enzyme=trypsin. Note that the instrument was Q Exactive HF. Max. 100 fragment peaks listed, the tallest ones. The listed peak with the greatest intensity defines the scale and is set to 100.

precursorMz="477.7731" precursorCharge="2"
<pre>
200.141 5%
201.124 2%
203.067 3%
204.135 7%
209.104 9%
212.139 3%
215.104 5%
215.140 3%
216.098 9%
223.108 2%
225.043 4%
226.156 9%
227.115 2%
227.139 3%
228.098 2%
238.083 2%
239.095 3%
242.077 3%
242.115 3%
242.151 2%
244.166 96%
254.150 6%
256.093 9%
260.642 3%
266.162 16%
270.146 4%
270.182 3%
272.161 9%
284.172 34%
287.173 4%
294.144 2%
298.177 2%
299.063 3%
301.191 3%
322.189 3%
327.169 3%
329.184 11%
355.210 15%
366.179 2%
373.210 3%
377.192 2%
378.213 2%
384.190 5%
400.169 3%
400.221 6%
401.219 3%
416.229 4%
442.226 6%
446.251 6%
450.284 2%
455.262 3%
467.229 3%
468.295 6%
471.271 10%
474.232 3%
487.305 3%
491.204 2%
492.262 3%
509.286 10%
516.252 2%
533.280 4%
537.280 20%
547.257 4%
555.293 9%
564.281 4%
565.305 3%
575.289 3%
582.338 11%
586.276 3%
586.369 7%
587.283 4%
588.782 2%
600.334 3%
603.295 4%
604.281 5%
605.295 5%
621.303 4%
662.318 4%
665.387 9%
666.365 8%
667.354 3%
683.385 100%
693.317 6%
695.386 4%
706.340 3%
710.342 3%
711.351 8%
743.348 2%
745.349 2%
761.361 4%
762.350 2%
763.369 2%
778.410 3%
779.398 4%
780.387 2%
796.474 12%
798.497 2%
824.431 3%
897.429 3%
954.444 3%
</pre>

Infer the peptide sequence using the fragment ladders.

For precursor m/z 477.7731 and charge 2+: neutral mass 953.532 Da.

Beginning at water plus a proton (19.018), read the y ions from the C-terminus:
y2 284.172: +265.154 = a gap consistent with H + K
y3 355.210: +71.038 = A
y4 468.295: +113.085 = L/I
y5 582.338: +114.043 = N
y6 683.385: +101.047 = T
y7 796.474: +113.089 = L/I
Beyond the last y ion, up to the whole peptide (MH+): 158.06 = T with the terminal +57.02

b series read N-terminus first; origin at a proton (1.007):
b? 272.161: +271.154 = an open gap
b? 373.210: +101.049 = T
b? 600.334: +227.124 = a gap consistent with A + R, or L/I + N, or Q + V
From: last b ion; to: whole peptide (MH+ - H2O); difference: 336.19 = an open gap

The steps fix (cam)-TLTNLA(265.154 Da), where a mass stands for residues that they leave open. L stands for leucine or isoleucine, which have the same mass.

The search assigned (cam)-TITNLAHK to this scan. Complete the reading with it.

265.154 = HK (calculated 265.154)
The whole peptide comes to 953.529 Da, against 953.532 measured.

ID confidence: good
Peak annotations: 284.172 [y2]; 355.210 [y3]; 468.295 [y4]; 582.338 [y5]; 683.385 [y6]; 796.474 [y7]; 272.161 [b2]; 373.210 [b3]; 600.334 [b5]; 266.162 [y2-H2O]; 450.284 [y4-H2O]; 565.305 [y5-NH3]; 666.365 [y6-NH3]; 254.150 [b2-H2O]; 244.166 [a2]; 209.104 [int AH]; 215.140 [int IT]; 216.098 [int TN]; 322.189 [int LAH]; 329.184 [int ITN]; 400.221 [int TNLA]